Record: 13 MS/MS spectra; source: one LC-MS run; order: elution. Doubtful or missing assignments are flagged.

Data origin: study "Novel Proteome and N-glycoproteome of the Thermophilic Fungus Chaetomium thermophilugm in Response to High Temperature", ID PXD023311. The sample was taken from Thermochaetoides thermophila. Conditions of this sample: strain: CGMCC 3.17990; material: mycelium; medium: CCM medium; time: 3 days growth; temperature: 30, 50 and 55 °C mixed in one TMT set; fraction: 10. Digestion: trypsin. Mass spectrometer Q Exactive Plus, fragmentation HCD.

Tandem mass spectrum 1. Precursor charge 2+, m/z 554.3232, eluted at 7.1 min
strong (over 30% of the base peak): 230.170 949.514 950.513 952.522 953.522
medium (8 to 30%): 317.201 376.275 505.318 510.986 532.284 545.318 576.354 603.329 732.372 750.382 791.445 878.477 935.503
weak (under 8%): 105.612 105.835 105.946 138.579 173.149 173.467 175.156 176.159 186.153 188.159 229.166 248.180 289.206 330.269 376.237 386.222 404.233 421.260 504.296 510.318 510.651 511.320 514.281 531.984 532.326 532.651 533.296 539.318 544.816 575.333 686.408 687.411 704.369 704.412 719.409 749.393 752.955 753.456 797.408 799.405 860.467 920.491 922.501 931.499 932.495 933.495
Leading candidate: no reliable match

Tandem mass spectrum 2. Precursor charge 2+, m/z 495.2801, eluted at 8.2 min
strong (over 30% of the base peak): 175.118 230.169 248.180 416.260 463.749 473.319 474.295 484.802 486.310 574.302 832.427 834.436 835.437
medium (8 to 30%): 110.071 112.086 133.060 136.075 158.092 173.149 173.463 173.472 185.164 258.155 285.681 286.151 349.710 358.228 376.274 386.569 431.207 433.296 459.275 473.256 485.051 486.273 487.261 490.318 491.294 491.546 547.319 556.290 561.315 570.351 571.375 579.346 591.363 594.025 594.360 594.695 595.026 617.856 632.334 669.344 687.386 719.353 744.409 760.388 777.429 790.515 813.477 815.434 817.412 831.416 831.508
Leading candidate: (tmt)-QTDIGAR (high)
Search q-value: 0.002; Residues whose order the peaks leave open: none
Peaks accounted for: imm. R-NH3 = 112.09; y1-NH3 = 158.09; y1 = 175.12; tag ion = 230.17; y3-NH3 = 286.15; b1 = 358.23; y4 = 416.26; b2 = 459.28; parent-H2O++ = 486.27; b3-H2O = 556.29; b3 = 574.30; y6 = 632.33; b4 = 687.39; b5 = 744.41

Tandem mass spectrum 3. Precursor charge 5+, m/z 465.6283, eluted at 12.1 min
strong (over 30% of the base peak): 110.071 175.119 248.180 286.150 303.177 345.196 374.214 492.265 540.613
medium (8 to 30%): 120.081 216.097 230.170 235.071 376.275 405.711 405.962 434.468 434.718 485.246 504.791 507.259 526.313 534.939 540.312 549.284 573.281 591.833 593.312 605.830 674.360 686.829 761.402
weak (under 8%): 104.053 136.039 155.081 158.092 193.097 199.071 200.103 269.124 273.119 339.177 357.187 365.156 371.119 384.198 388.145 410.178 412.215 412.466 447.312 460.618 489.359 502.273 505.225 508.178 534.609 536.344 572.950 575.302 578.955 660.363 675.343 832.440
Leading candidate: not identified

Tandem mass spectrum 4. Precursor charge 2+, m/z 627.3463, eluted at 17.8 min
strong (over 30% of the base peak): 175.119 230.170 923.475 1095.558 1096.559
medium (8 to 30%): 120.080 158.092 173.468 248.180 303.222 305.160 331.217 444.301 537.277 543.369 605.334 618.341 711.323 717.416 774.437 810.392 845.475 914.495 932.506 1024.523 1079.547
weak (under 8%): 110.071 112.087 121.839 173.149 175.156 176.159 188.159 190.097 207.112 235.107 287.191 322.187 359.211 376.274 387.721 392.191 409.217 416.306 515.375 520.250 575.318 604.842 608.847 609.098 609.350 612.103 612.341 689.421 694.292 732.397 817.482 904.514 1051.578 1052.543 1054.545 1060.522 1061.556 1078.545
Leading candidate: unidentified

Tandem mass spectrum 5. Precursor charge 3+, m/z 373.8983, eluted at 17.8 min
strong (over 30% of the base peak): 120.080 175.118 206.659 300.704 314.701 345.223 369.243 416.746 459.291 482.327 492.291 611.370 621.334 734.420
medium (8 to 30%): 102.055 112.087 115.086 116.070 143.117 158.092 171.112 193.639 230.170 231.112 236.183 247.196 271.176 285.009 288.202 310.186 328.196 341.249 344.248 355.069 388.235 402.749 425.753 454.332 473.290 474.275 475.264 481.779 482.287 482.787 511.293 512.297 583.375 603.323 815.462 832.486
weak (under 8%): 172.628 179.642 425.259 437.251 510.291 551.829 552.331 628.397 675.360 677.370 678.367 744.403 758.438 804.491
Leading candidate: (tmt)-RLEFGIR (high)
Residues whose order the peaks leave open: none
Peaks accounted for: imm. E = 102.06; imm. R-NH3 = 112.09; imm. F = 120.08; internal-GI-CO = 143.12; y1-NH3 = 158.09; internal-GI = 171.11; y1 = 175.12; b1++ = 193.64; tag ion = 230.17; y2-NH3 = 271.18; y2 = 288.20; b3++ = 314.70; y3-NH3 = 328.20; y3 = 345.22; b4++ = 388.24; b5++ = 416.75; b6++ = 473.29; y4-NH3 = 475.26; b2-NH3 = 482.33; y4 = 492.29; y5-H2O = 603.32; b3-NH3 = 611.37; y5 = 621.33; b3 = 628.40; y6 = 734.42; b4-NH3 = 758.44; a5 = 804.49; b5-NH3 = 815.46; b5 = 832.49

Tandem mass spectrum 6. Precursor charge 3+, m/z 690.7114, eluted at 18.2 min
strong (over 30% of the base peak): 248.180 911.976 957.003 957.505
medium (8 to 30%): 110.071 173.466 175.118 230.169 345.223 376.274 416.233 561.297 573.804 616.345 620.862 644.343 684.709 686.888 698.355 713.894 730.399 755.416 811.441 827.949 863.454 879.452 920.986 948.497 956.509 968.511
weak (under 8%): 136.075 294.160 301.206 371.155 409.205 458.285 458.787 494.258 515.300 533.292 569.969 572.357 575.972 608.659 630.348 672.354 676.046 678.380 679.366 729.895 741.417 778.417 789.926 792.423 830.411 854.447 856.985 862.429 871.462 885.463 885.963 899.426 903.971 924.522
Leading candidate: unidentified

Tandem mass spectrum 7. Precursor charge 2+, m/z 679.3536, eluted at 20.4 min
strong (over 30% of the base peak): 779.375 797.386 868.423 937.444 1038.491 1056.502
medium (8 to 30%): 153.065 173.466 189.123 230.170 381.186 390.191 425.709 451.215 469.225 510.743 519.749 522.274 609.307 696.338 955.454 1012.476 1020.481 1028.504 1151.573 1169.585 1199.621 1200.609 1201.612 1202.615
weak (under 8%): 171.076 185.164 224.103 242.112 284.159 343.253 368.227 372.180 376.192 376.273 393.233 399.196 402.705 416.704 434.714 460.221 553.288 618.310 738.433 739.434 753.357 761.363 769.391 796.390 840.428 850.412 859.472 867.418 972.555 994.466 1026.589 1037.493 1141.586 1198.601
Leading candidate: (tmt)-YESSTASTLVA (very high)
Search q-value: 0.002; Residues whose order the peaks leave open: V10-A11
Peaks accounted for: y2 = 189.12; tag ion = 230.17; b1 = 393.23; b2 = 522.27; b3 = 609.31; b4 = 696.34; a5 = 769.39; b5-H2O = 779.38; b5 = 797.39; a6 = 840.43; b6-H2O = 850.41; b6 = 868.42; b7-H2O = 937.44; b7 = 955.45; a8 = 1028.50; b8-H2O = 1038.49; b8 = 1056.50; a9 = 1141.59; b9-H2O = 1151.57; b9 = 1169.59

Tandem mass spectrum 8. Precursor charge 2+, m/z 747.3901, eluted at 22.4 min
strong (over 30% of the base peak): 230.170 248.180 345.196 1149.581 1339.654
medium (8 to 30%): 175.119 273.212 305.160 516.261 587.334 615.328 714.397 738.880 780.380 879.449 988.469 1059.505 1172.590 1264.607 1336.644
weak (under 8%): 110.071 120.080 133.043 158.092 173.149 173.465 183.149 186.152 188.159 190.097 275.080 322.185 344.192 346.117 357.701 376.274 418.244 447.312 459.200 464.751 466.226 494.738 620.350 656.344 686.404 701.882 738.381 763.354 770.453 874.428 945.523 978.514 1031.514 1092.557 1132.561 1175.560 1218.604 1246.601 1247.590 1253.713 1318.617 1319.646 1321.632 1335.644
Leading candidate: no reliable match

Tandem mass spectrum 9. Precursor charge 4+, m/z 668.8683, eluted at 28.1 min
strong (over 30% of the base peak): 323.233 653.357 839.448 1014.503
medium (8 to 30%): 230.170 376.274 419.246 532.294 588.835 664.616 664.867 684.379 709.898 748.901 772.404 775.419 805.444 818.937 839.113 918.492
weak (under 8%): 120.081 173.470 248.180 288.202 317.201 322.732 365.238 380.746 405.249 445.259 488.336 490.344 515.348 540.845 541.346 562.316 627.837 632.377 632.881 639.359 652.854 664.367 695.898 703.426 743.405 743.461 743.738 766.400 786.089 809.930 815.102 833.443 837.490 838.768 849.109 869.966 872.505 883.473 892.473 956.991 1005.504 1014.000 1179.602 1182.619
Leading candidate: none found

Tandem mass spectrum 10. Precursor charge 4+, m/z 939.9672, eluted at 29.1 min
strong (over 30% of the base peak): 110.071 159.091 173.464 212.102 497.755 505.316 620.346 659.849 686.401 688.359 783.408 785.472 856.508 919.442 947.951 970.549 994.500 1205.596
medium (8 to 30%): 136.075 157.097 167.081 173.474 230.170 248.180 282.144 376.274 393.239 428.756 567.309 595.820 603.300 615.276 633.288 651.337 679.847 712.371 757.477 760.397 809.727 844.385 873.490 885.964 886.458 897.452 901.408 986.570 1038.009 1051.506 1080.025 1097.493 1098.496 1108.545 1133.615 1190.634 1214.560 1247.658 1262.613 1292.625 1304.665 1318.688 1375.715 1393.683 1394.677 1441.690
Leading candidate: unidentified

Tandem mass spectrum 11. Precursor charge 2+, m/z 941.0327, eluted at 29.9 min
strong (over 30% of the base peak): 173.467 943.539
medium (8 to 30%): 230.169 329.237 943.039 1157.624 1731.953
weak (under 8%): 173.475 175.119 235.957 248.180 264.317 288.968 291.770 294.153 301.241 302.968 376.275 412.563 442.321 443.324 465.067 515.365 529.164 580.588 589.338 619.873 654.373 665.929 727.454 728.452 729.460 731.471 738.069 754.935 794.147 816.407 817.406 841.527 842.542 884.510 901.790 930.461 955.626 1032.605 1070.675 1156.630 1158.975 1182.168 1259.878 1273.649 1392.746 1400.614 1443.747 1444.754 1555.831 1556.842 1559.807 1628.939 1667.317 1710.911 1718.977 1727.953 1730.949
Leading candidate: no confident match

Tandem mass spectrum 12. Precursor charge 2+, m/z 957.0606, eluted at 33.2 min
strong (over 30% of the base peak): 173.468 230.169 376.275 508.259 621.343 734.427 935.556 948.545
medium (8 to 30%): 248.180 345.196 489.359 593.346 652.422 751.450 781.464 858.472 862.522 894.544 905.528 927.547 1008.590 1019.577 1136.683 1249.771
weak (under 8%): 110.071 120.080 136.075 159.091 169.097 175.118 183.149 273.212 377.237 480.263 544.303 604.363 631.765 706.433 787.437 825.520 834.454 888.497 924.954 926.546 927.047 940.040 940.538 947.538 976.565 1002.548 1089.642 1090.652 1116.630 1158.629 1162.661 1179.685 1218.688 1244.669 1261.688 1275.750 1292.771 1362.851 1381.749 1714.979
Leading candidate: none found

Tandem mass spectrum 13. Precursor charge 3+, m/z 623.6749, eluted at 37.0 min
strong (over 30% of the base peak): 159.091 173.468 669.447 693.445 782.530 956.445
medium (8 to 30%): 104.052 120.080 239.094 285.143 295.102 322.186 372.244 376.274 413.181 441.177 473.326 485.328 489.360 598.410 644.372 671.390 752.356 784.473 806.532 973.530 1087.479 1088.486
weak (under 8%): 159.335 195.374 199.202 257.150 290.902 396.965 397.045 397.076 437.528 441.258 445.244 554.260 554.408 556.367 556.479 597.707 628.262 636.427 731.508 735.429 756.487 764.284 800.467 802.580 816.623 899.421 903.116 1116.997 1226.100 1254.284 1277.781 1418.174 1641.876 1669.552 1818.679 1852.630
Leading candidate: (tmt)-AALLALMGFESVDFR (very high)
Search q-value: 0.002; Residues whose order the peaks leave open: A1-A2, E10-D13, F14-R15
Peaks accounted for: imm. M = 104.05; imm. F = 120.08; y2 = 322.19; b2 = 372.24; b3 = 485.33; b4 = 598.41; b5 = 669.45; y6 = 752.36; b6 = 782.53; y7 = 899.42; y8 = 956.45; y9 = 1087.48; y9 isotope = 1088.49